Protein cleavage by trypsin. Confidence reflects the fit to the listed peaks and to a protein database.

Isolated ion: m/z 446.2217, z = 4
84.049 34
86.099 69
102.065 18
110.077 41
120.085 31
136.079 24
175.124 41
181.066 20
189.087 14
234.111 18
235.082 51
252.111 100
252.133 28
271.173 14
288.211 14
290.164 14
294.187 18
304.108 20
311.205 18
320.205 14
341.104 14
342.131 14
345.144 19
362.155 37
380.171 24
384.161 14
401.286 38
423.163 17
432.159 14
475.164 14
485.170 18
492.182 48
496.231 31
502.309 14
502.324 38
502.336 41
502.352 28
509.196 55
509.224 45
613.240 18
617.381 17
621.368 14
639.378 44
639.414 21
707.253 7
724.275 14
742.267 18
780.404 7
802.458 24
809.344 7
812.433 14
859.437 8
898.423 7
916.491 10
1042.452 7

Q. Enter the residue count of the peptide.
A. Length: 14 residues.

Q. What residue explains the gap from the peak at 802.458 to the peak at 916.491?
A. Between the peaks lies a gap of 114.033, matching asparagine (N), for which the residue mass is 114.043.

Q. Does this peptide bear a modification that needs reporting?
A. None.

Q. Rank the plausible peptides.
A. NHQEIEDNYHTLIR - high

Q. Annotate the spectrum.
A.
b2-17 235.082
b2 252.111
y2-17 271.173
y5^2+ 320.205
b3-18 362.155
b3 380.171
y3 401.286
b4-17 492.182
y4 502.336
y6 802.458
y7 916.491